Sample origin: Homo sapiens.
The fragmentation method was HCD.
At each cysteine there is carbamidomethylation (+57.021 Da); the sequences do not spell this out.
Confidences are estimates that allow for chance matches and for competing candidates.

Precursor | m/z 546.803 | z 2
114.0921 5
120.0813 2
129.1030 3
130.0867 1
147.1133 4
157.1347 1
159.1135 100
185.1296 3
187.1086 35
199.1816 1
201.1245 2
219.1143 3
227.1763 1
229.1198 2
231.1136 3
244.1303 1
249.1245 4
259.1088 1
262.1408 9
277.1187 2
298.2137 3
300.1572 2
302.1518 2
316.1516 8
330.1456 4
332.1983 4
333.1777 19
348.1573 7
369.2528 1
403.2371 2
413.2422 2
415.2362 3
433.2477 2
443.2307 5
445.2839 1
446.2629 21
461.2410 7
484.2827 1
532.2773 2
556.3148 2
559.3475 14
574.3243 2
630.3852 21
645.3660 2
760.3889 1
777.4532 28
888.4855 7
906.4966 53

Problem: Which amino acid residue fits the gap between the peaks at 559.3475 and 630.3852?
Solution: The difference is 71.0377, which corresponds to alanine (A), residue mass 71.0371.

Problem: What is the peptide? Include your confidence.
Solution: SVEFALLADK (confidence 0.99)

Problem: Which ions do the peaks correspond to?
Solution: a2 159.1135, y8 906.4966, b2 187.1086, y7 777.4532, y4 446.2629, y6 630.3852, y3 333.1777, y5 559.3475, y2 262.1408, b3 316.1516, internal EFA 348.1573, internal EFAL 461.2410, y8-H2O 888.4855, internal EF-CO 249.1245, internal FAL 332.1983, y1 147.1133, internal EFA-H2O 330.1456, y1-H2O 129.1030, internal FA 219.1143, internal AL 185.1296, internal ALL 298.2137, internal EF 277.1187, immonium F 120.0813, internal VE 229.1198, internal LAD 300.1572, internal LLAD 413.2422, internal VE-CO 201.1245, y1-NH3 130.0867, internal LL 227.1763, y2-H2O 244.1303, internal FALL 445.2839, internal EF-H2O 259.1088, internal AL-CO 157.1347, internal ALLA 369.2528, internal LL-CO 199.1816

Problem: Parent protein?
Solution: Sorting nexin-8 (SNX8, Q9Y5X2), residues 292 to 301.